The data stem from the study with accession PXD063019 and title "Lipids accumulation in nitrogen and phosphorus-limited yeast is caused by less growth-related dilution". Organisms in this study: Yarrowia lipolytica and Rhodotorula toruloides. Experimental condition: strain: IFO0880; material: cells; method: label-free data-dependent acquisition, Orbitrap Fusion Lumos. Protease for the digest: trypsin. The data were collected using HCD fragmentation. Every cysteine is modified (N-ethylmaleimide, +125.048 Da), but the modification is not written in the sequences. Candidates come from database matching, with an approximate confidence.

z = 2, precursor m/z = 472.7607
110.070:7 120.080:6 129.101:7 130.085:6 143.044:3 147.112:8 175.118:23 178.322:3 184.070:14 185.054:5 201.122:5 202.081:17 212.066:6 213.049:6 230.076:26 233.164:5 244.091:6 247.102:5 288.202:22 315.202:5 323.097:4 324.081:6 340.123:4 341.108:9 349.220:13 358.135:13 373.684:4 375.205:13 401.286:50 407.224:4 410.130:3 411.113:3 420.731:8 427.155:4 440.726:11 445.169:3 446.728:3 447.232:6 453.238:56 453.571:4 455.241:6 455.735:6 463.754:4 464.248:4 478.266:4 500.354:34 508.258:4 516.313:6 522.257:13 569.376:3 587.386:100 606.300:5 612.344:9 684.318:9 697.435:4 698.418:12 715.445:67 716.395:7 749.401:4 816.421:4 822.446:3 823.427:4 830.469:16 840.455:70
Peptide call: NDQSVLLR - 0.99
PTMs: none | Elemental formula: C39H69N13O14 | Mass error: -2.0 ppm | Cleavages seen: 7 of 7 | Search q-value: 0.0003 | Observed mass: 943.507 Da | Stretches of unproven order: none
What each peak is:
* 175.118 = y1+
* 288.202 = y2+
* 401.286 = y3+
* 500.354 = y4+
* 587.386 = y5+
* 715.445 = y6+
* 830.469 = y7+
* 230.076 = b2+
* 358.135 = b3+
* 445.169 = b4+
* 569.376 = y5-H2O+
* 697.435 = y6-H2O+
* 698.418 = y6-NH3+
* 349.220 = y6-H2O++
* 407.224 = y7-NH3++
* 212.066 = b2-H2O+
* 213.049 = b2-NH3+
* 340.123 = b3-H2O+
* 341.108 = b3-NH3+
* 427.155 = b4-H2O+
* 202.081 = a2+
* 463.754 = precursor-H2O++
* 464.248 = precursor-NH3++
* 244.091 = internal DQ